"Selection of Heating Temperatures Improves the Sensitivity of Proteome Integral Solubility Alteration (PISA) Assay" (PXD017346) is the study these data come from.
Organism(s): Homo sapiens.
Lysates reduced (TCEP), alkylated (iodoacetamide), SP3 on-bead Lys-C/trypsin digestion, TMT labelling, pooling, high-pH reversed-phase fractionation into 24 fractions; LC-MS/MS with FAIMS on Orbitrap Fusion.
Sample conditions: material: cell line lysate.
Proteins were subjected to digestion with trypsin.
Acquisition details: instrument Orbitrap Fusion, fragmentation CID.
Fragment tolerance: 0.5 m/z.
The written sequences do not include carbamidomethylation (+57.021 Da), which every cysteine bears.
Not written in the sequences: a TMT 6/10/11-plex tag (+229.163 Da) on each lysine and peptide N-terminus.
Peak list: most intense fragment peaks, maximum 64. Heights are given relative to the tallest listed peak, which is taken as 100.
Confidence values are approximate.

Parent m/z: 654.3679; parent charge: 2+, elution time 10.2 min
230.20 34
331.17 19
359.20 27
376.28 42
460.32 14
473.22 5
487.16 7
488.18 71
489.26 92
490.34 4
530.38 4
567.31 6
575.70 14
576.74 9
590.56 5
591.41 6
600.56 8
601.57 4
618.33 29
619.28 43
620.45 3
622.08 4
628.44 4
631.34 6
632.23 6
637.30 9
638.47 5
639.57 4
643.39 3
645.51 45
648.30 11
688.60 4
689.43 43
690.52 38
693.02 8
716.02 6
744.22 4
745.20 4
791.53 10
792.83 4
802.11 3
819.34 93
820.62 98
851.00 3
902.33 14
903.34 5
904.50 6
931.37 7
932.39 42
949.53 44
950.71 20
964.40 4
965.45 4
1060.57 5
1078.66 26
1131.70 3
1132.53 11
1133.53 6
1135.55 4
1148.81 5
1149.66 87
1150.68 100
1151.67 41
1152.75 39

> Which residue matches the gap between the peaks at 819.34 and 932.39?
Delta = 113.05; match: leucine or isoleucine (L/I) (residue mass 113.08).

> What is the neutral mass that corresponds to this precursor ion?
1306.721 Da = 2 × (m/z − 1.00728).

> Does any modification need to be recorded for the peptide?
No modification to report.

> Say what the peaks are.
a1 331.17 | b1 359.20 | y1 376.28 | a2 460.32 | b2 488.18 | y2 489.26 | y2 isotope 490.34 | a3 591.41 | y3 618.33 | b3 619.28 | b3 isotope 620.45 | precursor-H2O^2 645.51 | y4 689.43 | b5 819.34 | y5 820.62 | a6 904.50 | b6 932.39 | y6 949.53 | y6 isotope 950.71

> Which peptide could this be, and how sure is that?
- EEMAELK (confident)